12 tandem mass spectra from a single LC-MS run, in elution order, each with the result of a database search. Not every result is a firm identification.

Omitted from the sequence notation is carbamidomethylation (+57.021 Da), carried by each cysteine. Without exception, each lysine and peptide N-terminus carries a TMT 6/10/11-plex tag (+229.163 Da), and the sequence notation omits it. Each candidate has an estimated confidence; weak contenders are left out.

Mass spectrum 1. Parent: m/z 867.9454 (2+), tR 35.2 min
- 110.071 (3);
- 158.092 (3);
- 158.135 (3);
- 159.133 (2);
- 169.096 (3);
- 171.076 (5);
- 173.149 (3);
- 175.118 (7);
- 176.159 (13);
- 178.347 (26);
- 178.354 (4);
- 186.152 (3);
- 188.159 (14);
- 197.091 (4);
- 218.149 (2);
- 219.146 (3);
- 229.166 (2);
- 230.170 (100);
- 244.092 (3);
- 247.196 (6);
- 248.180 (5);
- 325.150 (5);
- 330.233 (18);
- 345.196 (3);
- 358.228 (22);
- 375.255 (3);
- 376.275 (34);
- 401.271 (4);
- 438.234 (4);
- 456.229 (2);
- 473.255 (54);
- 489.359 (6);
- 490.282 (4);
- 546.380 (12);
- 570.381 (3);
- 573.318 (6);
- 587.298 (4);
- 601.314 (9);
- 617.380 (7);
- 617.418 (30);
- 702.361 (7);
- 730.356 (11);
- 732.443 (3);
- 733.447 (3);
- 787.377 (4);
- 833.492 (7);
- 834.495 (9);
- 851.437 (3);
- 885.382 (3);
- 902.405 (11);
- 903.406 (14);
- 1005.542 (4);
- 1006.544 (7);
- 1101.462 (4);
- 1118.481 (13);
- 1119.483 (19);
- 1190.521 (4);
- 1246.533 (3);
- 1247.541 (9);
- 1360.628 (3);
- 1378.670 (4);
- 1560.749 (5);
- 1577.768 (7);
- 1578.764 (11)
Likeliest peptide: QDQEGDTDAGLK
Confidence: near certain
Organism: Homo sapiens
Observed mass: 1733.876 Da
Peptide ends: one end was not made by the enzyme
Identified fragments: intact tag at 230.17, b(2) at 473.26, y(1) at 376.28, y(4) at 617.42, b(1) at 358.23, a(1) at 330.23, b(8) at 1118.48, y(3) at 546.38, b(6) at 902.41, b(4) at 730.36, b(3) at 601.31, y(6) at 833.49, a(4) at 702.36, y(2) at 489.36, a(3) at 573.32, y(8) at 1005.54, b(5) at 787.38, b(8)-NH3 at 1101.46, int(DQ) at 244.09, b(10) at 1246.53, y(5) at 732.44, b(6)-NH3 at 885.38, b(2)-NH3 at 456.23

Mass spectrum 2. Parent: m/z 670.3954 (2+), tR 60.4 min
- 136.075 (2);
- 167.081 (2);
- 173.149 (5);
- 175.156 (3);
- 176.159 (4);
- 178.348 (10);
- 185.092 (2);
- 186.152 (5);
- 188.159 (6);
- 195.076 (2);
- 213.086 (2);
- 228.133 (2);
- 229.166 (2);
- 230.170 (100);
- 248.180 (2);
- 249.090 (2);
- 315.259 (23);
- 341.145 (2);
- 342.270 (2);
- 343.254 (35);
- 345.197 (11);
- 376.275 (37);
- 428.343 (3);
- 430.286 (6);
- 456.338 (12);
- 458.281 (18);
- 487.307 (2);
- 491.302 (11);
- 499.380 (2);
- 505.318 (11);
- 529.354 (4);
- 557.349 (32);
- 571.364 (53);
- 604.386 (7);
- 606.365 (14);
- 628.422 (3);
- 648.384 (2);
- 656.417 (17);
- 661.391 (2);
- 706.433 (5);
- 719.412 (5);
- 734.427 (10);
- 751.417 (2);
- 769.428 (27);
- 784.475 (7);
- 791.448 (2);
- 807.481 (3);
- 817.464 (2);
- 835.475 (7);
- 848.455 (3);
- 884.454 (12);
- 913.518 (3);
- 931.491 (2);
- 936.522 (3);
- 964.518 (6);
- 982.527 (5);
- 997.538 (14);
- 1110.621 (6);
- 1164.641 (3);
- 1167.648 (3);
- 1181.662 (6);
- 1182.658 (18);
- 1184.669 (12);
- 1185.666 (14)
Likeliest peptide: LLDYTEK
Confidence: near certain
Organism: Homo sapiens
Observed mass: 1338.776 Da
Identified fragments: intact tag at 230.17, b(3) at 571.36, y(1) at 376.28, b(1) at 343.25, y(4) at 769.43, a(1) at 315.26, y(6) at 997.54, y(3) at 606.37, y(5) at 884.45, b(2) at 456.34, y(2) at 505.32, b(4) at 734.43, b(5) at 835.48, b(6) at 964.52, a(4) at 706.43, a(2) at 428.34, a(5) at 807.48, a(6) at 936.52, imm. Y at 136.08, b(5)-H2O at 817.46, y(2)-H2O at 487.31, y(4)-H2O at 751.42, p-H2O^2 at 661.39

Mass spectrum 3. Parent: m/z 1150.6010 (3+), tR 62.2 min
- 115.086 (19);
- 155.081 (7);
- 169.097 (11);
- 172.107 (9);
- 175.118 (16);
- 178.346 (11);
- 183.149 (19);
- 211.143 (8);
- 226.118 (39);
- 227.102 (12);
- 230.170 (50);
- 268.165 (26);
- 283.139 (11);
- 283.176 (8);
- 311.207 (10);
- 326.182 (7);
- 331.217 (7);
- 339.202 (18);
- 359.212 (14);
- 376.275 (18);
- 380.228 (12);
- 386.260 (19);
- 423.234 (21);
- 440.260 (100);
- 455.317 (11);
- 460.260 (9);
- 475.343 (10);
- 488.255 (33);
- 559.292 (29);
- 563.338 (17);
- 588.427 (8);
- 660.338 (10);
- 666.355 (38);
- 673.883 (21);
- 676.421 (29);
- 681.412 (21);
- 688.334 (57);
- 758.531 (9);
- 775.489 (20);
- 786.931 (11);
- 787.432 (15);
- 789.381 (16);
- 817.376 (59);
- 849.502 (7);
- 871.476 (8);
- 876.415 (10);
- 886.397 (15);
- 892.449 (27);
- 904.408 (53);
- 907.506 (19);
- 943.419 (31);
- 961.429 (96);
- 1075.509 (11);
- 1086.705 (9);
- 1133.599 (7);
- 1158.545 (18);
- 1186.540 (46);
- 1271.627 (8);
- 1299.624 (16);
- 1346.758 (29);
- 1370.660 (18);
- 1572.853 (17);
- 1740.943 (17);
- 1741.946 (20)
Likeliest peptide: EEAEESGPQLAPLGAPAPEPKPEPEPPAR selected as M+1
Confidence: near certain
Organism: Homo sapiens
Observed mass: 3448.781 Da (M+1 peak)
Identified fragments: y(4) at 440.26, b(7) at 961.43, b(5) at 817.38, b(4) at 688.33, b(6) at 904.41, intact tag at 230.17, b(9) at 1186.54, int(PQ) at 226.12, y(6) at 666.36, b(2) at 488.26, b(7)-H2O at 943.42, b(3) at 559.29, y(10) at 1346.76, y(8) at 892.45, int(PLG) at 268.17, y(4)-NH3 at 423.23, y(10)^2 at 673.88, int(PEPK) at 681.41, y(14) M+1 at 1741.95, int(PL-CO) at 183.15, int(PEPKPE) at 907.51, int(PQL) at 339.20, b(11) at 1370.66, a(9) at 1158.55, y(14) at 1740.94, y(12) at 1572.85, b(10) at 1299.62, a(5) at 789.38, y(1) at 175.12, y(12)^2 M+1 at 787.43, b(6)-H2O at 886.40, b(1) at 359.21, int(PE) at 227.10, int(PK) at 455.32, int(GPQ) at 283.14, int(AP) at 169.10, y(12)^2 at 786.93, a(4) at 660.34, a(6) at 876.42, a(2) at 460.26, y(3)^2 at 172.11, a(10) at 1271.63, int(PL) at 211.14, a(1) at 331.22, int(PAPEPK) at 849.50, int(GP) at 155.08, y(3)-NH3 at 326.18

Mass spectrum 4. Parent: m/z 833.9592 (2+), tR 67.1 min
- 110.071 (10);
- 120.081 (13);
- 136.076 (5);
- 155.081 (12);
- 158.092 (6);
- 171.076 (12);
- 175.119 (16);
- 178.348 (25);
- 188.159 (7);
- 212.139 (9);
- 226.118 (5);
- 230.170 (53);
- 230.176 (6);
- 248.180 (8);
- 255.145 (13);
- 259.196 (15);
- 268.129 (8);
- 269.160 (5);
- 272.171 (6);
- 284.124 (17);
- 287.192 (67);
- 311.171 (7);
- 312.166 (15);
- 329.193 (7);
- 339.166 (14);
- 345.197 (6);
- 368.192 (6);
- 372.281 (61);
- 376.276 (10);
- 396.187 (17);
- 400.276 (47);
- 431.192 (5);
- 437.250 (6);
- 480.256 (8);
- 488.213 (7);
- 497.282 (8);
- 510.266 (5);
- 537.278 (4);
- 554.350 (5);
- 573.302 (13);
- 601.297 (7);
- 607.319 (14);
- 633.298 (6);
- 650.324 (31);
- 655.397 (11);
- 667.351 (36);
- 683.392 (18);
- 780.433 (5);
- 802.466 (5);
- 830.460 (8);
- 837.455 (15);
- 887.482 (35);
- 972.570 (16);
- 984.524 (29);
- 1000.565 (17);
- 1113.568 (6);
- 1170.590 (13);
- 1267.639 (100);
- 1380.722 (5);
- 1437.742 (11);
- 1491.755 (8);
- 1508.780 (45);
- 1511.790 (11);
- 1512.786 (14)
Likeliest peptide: GLPGEFGLP(ox)GPAGPR
Confidence: likely
Observed mass: 1665.904 Da
Identified fragments: y(13) at 1267.64, b(1) at 287.19, a(2) at 372.28, intact tag at 230.17, b(2) at 400.28, y(7) at 667.35, b(7) at 887.48, y(7)-NH3 at 650.32, y(10) at 984.52, b(5) at 683.39, int(PGE) at 284.12, int(P(ox)GPAG) at 396.19, b(8) at 1000.57, y(1) at 175.12, a(8) at 972.57, y(9) at 837.46, y(3)-NH3 at 312.17, a(1) at 259.20, int(P(ox)GPA) at 339.17, imm. F at 120.08, y(2)-NH3 at 255.15, y(12) at 1170.59, int(P(ox)G) at 171.08, int(PG) at 155.08, a(5) at 655.40, y(5)-NH3 at 480.26, int(P(ox)GP) at 268.13, y(5) at 497.28, b(6) at 830.46, int(PGEFG) at 488.21, int(PGEFGL) at 601.30, y(3) at 329.19, y(11) at 1113.57, y(2) at 272.17, y(1)-NH3 at 158.09, y(14) at 1380.72, b(4) at 554.35, a(6) at 802.47, int(PGEF) at 431.19, y(8) at 780.43, int(GPA) at 226.12, y(6)-NH3 at 537.28

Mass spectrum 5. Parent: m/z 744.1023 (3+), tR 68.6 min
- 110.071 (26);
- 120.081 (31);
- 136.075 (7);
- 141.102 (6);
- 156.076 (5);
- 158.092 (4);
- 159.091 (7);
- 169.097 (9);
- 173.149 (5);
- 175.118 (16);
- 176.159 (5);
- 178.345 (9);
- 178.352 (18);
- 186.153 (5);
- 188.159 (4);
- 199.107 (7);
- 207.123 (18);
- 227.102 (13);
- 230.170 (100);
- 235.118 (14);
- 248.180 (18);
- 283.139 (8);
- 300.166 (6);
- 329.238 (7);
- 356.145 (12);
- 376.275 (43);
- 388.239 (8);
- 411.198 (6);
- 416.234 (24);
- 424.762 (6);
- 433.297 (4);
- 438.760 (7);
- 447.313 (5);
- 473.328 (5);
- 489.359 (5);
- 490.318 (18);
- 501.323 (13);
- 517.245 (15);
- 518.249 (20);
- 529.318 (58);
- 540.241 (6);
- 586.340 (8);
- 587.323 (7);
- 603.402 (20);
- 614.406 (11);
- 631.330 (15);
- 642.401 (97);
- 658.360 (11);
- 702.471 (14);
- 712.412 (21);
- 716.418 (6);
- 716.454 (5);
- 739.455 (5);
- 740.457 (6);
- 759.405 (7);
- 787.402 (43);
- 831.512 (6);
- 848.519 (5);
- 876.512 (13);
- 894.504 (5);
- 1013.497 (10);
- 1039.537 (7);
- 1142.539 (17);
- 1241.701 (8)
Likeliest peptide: GEIIPHIPANQEVLNK
Confidence: near certain
Organism: Homo sapiens
Observed mass: 2229.285 Da
Peptide ends: one end was not made by the enzyme
Identified fragments: intact tag at 230.17, b(4) at 642.40, b(3) at 529.32, y(1) at 376.28, imm. H at 110.07, b(2) at 416.23, y(3) at 603.40, y(2) at 490.32, y(4) at 702.47, b(6) at 876.51, a(3) at 501.32, a(4) at 614.41, int(PAN) at 283.14, y(9) at 1241.70, a(2) at 388.24, b(6)^2 at 438.76, y(5) at 831.51, int(PANQE) at 540.24, int(PANQ) at 411.20, a(6) at 848.52, b(5) at 739.46

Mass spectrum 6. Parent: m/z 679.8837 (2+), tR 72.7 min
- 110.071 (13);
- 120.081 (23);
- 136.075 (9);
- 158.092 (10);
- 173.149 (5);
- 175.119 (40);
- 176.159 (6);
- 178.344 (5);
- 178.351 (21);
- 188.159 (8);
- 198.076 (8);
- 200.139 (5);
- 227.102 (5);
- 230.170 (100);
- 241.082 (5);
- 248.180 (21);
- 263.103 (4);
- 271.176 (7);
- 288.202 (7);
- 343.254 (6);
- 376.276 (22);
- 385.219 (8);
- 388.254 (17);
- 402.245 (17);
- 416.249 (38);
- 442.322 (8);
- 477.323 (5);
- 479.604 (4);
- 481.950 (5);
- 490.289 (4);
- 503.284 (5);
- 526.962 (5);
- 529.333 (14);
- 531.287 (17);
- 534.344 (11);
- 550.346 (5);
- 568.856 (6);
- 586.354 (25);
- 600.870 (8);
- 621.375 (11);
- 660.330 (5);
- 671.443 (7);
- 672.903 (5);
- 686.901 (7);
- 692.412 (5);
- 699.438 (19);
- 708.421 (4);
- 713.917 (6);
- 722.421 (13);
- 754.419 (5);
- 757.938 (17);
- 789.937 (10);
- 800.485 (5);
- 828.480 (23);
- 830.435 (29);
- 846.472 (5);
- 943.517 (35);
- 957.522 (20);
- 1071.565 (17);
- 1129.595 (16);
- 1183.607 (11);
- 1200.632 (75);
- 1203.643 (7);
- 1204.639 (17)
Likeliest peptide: WIGLEENLR
Confidence: near certain
Organism: Mus musculus
Observed mass: 1357.753 Da
Peptide ends: one end was not made by the enzyme
Identified fragments: intact tag at 230.17, y(1) at 175.12, b(1) at 416.25, y(8) at 943.52, y(7) at 830.44, b(3) at 586.35, b(5) at 828.48, b(6) at 957.52, b(4) at 699.44, a(1) at 388.25, y(3) at 402.25, b(7) at 1071.57, y(4) at 531.29, b(2) at 529.33, y(1)-NH3 at 158.09, y(3)-NH3 at 385.22, y(2) at 288.20, a(4) at 671.44, y(2)-NH3 at 271.18, a(5) at 800.49, y(5) at 660.33

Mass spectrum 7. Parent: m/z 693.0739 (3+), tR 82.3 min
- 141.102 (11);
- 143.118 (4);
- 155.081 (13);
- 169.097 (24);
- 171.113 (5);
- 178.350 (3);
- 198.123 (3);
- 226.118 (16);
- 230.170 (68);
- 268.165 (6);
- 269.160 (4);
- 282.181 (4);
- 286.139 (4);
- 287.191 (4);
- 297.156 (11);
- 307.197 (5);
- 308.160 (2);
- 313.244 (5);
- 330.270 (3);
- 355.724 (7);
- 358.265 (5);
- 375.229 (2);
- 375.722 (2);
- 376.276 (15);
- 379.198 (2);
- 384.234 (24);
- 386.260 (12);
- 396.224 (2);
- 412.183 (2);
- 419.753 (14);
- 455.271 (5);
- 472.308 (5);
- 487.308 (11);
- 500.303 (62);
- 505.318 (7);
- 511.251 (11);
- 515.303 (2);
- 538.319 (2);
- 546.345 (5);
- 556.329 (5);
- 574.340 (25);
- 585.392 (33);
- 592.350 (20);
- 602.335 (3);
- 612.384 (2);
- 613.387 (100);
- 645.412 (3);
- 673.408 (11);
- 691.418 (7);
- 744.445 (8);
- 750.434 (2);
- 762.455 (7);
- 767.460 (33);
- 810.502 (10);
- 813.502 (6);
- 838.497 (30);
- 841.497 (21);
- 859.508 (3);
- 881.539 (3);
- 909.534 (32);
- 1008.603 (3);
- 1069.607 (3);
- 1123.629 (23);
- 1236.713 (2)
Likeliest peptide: GVNLPGAAVDLPAVS(-h2o)EK
Confidence: toss-up
Observed mass: 2076.200 Da
Identified fragments: b(4) at 613.39, intact tag at 230.17, b(3) at 500.30, b(6) at 767.46, a(4) at 585.39, b(8) at 909.53, b(7) at 838.50, y(3) at 574.34, int(PA) at 169.10, b(10) at 1123.63, y(6) at 841.50, int(PGA) at 226.12, y(1) at 376.28, int(PG) at 155.08, b(2) at 386.26, y(4) at 673.41, int(PA-CO) at 141.10, y(2)-H2O at 487.31, int(PGAA) at 297.16, int(PGAAVD) at 511.25, a(7) at 810.50, y(5) at 744.45, y(2) at 505.32, int(LPG) at 268.17, y(3)-H2O at 556.33, a(2) at 358.27, a(3) at 472.31, int(AV) at 171.11, int(AV-CO) at 143.12, int(LPA) at 282.18, int(AVD) at 286.14, b(1) at 287.19, a(8) at 881.54, b(9) at 1008.60, y(8) at 1069.61, b(11) at 1236.71, int(PGAAV) at 396.22, b(6)-NH3 at 750.43

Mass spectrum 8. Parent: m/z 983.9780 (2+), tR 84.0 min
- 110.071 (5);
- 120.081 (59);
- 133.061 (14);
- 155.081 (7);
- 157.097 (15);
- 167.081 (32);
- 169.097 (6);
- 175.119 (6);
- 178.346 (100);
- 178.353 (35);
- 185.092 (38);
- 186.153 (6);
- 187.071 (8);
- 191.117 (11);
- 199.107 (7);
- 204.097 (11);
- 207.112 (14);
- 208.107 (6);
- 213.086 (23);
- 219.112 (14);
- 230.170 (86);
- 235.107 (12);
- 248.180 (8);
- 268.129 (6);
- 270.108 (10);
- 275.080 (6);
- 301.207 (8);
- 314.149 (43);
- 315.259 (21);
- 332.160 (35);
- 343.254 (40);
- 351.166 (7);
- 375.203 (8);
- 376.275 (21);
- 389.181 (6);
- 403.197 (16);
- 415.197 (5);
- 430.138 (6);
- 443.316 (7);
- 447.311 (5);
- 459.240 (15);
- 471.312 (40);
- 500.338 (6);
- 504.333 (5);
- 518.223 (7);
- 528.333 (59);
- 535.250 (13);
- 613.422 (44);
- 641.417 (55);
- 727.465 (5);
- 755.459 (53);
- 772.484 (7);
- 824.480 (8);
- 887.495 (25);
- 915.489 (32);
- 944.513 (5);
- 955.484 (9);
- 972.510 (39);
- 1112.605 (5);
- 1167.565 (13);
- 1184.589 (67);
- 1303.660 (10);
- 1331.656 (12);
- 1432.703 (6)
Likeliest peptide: LQGINCGPDFTPSFAN
Confidence: near certain
Organism: Homo sapiens
Observed mass: 1965.941 Da
Peptide ends: one end was not made by the enzyme
Identified fragments: intact tag at 230.17, b(9) at 1184.59, imm. F at 120.08, b(3) at 528.33, b(4) at 641.42, b(5) at 755.46, a(4) at 613.42, int(PSF-H2O) at 314.15, b(2) at 471.31, b(1) at 343.25, b(7) at 972.51, int(PS) at 185.09, int(PSF) at 332.16, int(PS-H2O) at 167.08, b(6) at 915.49, a(6) at 887.50, int(PD) at 213.09, a(1) at 315.26, int(PSFA) at 403.20, int(PS-CO) at 157.10, int(FA) at 219.11, int(SF-CO) at 207.11, y(1) at 133.06, y(5) at 535.25, b(9)-NH3 at 1167.57, b(10) at 1331.66, int(SF) at 235.11, int(FA-CO) at 191.12, y(2) at 204.10, a(10) at 1303.66, int(GPD) at 270.11, b(7)-NH3 at 955.48, y(2)-NH3 at 187.07, y(5)-NH3 at 518.22, int(GP) at 155.08, y(3) at 351.17, int(TP) at 199.11, a(2) at 443.32, b(11) at 1432.70, int(CGPD) at 430.14, int(NC) at 275.08, a(3) at 500.34, a(5) at 727.47, a(7) at 944.51

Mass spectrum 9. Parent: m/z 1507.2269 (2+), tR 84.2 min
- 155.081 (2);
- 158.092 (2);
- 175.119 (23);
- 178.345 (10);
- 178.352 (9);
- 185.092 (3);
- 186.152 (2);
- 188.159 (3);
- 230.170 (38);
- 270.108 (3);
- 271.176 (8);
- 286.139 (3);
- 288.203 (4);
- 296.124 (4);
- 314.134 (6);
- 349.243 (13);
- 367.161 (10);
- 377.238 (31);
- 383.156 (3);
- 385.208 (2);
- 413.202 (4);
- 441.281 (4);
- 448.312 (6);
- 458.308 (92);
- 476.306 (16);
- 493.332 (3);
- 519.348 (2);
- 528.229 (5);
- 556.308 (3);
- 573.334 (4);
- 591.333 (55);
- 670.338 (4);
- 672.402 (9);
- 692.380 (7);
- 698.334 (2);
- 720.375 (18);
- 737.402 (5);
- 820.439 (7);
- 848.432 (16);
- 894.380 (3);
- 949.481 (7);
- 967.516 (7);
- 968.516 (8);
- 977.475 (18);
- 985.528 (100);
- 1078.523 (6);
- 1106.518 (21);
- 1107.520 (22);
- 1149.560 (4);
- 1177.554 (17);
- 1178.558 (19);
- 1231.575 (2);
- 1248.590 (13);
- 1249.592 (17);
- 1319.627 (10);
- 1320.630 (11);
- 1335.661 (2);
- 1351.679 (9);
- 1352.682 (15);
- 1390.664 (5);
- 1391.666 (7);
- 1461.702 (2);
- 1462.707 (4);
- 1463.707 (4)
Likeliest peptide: FVDEQEEAAAAAAEPGPDPSEVDGLLR selected as M+1
Confidence: near certain
Organism: Homo sapiens
Observed mass: 3012.439 Da (M+1 peak)
Identified fragments: y(9) at 985.53, y(4) at 458.31, b(3) at 591.33, intact tag at 230.17, b(1) at 377.24, y(1) at 175.12, b(7) M+1 at 1107.52, b(7) at 1106.52, b(8) M+1 at 1178.56, b(6) at 977.48, b(4) at 720.38, b(9) M+1 at 1249.59, b(8) at 1177.55, b(2) at 476.31, b(5) at 848.43, y(13) M+1 at 1352.68, b(9) at 1248.59, a(1) at 349.24, b(10) M+1 at 1320.63, int(PGPD) at 367.16, b(10) at 1319.63, y(13) at 1351.68, y(6) at 672.40, y(2)-NH3 at 271.18, y(9)-H2O M+1 at 968.52, b(11) M+1 at 1391.67, a(6) at 949.48, a(4) at 692.38, a(5) at 820.44, y(9)-H2O at 967.52, a(7) at 1078.52, int(PSE) at 314.13, a(2) at 448.31, int(PSEVD) at 528.23, b(11) at 1390.66, y(5) at 573.33, y(14)-NH3 at 1463.71, y(14)-H2O at 1462.71, int(PSE-H2O) at 296.12, y(4)-NH3 at 441.28, y(2) at 288.20, int(PSEV) at 413.20, a(8) at 1149.56, y(5)-NH3 at 556.31, int(GPD) at 270.11, int(PS) at 185.09, int(DGL) at 286.14, int(VDGL) at 385.21, b(12) at 1461.70, y(1)-NH3 at 158.09, b(9)-NH3 at 1231.58, int(PG) at 155.08

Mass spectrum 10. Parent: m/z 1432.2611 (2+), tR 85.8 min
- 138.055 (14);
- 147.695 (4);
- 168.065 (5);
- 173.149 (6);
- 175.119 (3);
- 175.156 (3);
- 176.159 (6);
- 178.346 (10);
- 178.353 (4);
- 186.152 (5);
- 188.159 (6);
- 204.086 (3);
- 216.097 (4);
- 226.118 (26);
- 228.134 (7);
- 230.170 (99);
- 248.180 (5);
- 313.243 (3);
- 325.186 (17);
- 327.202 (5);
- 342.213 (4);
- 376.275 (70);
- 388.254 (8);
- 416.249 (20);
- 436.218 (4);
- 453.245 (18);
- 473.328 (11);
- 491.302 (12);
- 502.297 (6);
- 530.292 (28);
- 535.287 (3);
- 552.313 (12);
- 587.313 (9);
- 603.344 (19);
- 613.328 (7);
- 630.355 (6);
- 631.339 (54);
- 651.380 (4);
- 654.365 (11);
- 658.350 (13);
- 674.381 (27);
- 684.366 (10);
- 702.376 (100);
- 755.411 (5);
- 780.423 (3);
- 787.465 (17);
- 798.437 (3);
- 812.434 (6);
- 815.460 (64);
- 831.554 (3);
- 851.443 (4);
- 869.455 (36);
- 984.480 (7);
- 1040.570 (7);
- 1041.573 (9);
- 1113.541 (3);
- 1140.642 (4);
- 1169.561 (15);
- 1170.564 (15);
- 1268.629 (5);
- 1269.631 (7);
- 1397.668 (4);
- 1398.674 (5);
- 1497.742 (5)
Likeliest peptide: WNTALPQVQVVEVGQDGGTYDK selected as M+1
Confidence: near certain
Observed mass: 2862.508 Da (M+1 peak)
Identified fragments: b(4) at 702.38, intact tag at 230.17, y(1) at 376.28, b(5) at 815.46, b(3) at 631.34, y(6) at 869.46, b(2) at 530.29, a(4) at 674.38, int(PQ) at 226.12, b(1) at 416.25, a(3) at 603.34, int(PQVQ) at 453.25, a(5) at 787.47, int(PQV) at 325.19, y(9) M+1 at 1170.56, y(9) at 1169.56, y(2) at 491.30, int(PQVQV) at 552.31, y(3) at 654.37, b(4)-H2O at 684.37, b(7) M+1 at 1041.57, a(1) at 388.25, y(7) at 984.48, int(QV) at 228.13, b(3)-H2O at 613.33, b(7) at 1040.57, y(10) M+1 at 1269.63, y(5) at 812.43, a(2) at 502.30, y(11) M+1 at 1398.67, int(VQV) at 327.20, y(4) at 755.41, y(10) at 1268.63, int(NT) at 216.10, y(11) at 1397.67, y(6)-H2O at 851.44, int(PQVQVV) at 651.38, b(5)-NH3 at 798.44

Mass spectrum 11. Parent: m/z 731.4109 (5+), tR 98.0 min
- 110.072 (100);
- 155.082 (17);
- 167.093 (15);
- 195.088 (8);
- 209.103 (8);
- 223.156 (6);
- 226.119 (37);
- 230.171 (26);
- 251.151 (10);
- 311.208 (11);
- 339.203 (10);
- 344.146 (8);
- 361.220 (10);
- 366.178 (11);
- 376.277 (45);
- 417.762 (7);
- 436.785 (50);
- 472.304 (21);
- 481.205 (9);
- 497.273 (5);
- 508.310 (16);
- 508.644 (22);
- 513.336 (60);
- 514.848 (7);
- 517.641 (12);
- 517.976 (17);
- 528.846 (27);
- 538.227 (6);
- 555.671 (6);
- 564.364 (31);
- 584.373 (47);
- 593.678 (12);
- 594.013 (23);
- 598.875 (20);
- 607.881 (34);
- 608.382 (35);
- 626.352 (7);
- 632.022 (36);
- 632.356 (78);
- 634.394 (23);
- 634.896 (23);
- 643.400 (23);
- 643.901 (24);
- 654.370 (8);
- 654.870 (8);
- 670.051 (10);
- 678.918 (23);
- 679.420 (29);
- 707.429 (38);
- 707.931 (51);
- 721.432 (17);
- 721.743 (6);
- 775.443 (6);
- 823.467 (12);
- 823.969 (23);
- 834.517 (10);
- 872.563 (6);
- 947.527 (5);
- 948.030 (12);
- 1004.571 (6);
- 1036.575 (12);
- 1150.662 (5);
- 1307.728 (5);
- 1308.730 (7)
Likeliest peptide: KVADALASAAGHLDDLPGALSALSDLHAHK selected as M+1
Confidence: near certain
Organism: Mus musculus
Observed mass: 3652.018 Da (M+1 peak)
Identified fragments: imm. H at 110.07, b(15)^3 M+1 at 632.36, y(2) at 513.34, b(11)^2 M+1 at 707.93, b(4)^2 at 436.79, y(3) at 584.37, y(1) at 376.28, b(11)^2 at 707.43, int(PGA) at 226.12, b(15)^3 at 632.02, b(8)^2 M+1 at 608.38, b(8)^2 at 607.88, b(7)^2 at 564.36, b(10)^2 M+1 at 679.42, b(6)^2 at 528.85, intact tag at 230.17, b(9)^2 M+1 at 643.90, b(9)-H2O^2 M+1 at 634.90, b(9)-H2O^2 at 634.39, y(14)^2 M+1 at 823.97, b(10)^2 at 678.92, b(9)^2 at 643.40, b(14)^3 M+1 at 594.01, b(5)^2 at 472.30, b(8)-H2O^2 at 598.88, b(12)^3 M+1 at 517.98, y(4) at 721.43, int(PG) at 155.08, int(GH-CO) at 167.09, b(12)^3 at 517.64, b(14)^3 at 593.68, y(7) at 1036.58, y(14)^2 at 823.47, b(15)^2 M+1 at 948.03, int(HLD) at 366.18, y(4)^2 at 361.22, int(HL) at 251.15, int(LPGA) at 339.20, y(5) at 834.52, int(HLDD) at 481.21, y(10)^2 M+1 at 654.87, int(HA) at 209.10, y(10)^2 at 654.37, int(GH) at 195.09, int(LDD) at 344.15, y(5)^2 at 417.76, y(10) M+1 at 1308.73, b(4) at 872.56, int(HL-CO) at 223.16, y(10) at 1307.73, int(PGALSA) at 497.27, b(15)^2 at 947.53

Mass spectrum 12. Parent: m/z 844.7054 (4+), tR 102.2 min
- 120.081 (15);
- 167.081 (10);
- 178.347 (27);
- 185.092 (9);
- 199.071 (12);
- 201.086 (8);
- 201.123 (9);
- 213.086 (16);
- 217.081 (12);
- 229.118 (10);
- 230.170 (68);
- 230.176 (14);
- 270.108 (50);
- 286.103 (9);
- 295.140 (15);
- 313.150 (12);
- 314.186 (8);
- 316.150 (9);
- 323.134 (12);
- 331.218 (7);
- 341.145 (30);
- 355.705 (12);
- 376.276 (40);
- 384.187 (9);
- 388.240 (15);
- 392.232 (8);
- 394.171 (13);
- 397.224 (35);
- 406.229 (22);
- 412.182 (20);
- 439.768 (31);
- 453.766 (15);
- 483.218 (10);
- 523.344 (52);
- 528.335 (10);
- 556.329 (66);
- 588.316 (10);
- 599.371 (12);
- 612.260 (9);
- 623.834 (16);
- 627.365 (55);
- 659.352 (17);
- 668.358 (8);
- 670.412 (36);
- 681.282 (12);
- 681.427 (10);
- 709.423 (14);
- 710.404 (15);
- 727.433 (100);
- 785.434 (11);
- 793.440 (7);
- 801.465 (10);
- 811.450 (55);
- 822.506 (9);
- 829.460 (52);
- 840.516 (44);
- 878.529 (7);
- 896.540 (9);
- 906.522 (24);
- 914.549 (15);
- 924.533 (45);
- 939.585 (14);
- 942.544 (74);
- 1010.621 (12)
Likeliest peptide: unassigned
Observed mass: 3374.792 Da

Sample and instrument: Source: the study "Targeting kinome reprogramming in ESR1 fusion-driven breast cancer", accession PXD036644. The study covers Homo sapiens and Mus musculus. For digestion, trypsin was used. Acquired on LTQ Orbitrap with HCD.